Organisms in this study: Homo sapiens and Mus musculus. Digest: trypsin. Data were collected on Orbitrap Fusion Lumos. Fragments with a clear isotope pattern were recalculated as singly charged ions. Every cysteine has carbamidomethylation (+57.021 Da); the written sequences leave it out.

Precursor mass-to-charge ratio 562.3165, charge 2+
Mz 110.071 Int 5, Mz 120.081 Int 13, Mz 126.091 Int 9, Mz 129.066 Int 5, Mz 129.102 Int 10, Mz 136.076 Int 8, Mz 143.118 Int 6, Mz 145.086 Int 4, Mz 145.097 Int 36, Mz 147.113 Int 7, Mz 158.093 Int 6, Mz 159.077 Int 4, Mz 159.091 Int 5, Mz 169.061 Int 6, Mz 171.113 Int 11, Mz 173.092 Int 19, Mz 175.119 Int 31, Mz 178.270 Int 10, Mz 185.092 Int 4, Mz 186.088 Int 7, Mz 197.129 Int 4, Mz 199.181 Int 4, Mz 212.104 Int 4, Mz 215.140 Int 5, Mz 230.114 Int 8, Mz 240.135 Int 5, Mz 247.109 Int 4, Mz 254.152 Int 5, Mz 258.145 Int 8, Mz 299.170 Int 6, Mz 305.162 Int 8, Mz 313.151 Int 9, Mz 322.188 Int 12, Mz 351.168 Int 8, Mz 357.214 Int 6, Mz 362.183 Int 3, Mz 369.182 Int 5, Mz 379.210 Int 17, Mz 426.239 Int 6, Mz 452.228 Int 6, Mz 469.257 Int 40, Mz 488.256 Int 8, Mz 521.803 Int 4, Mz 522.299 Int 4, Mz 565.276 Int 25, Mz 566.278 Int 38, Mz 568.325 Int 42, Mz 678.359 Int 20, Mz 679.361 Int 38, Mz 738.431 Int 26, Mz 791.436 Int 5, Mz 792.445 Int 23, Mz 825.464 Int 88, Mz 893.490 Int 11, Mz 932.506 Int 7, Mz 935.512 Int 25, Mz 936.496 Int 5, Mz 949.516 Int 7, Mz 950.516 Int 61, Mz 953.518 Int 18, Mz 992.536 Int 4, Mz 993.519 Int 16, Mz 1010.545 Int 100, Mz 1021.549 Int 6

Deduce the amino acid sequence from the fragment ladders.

The neutral mass calculated from the precursor m/z 562.3165 and charge 2+ is 1122.618 Da.

y series read C-terminus first; origin at water plus a proton (19.018):
y1 175.119: +156.101 = R
y2 322.188: +147.069 = F
y3 469.257: +147.069 = F
y4 568.325: +99.068 = V
y? 738.431: +170.106 = possibly A + V, or G + L/I
y? 825.464: +87.033 = S
y? 953.518: +128.054 = Q
y? 1010.545: +57.027 = G
Difference between MH+ and the last y ion: 113.08 = L/I

From a start of one proton (1.007), the b ions read from the N-terminal end:
b2 171.113: +170.106 = possibly A + V, or G + L/I
b3 299.170: +128.057 = Q
b? 949.516: +650.346 = a gap (residues unknown)
Remaining mass between the last b ion and MH+ - H2O: 156.10 = R

The steps fix LGQS<gap 170.106>VFFR, where a mass stands for residues that they leave open. L is written for L/I.

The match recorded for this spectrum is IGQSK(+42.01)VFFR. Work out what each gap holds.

170.106 = K(+42.01) (calculated 170.106)
Peptide mass: 1122.619 Da (calculated).

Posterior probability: 0.90
Identified fragments: 120.081 = imm F, 126.091 = imm K(ac)-NH3, 143.118 = a(2), 158.093 = y(1)-NH3, 171.113 = b(2), 175.119 = y(1), 186.088 = int GQ, 240.135 = int SK(+42.01)-H2O, 258.145 = int SK(+42.01), 299.170 = b(3), 305.162 = y(2)-NH3, 322.188 = y(2), 357.214 = int SK(+42.01)V, 369.182 = b(4)-NH3, 452.228 = y(3)-NH3, 469.257 = y(3), 568.325 = y(4), 738.431 = y(5), 825.464 = y(6), 935.512 = y(7)-H2O, 936.496 = y(7)-NH3, 949.516 = b(8), 953.518 = y(7), 992.536 = y(8)-H2O, 993.519 = y(8)-NH3, 1010.545 = y(8)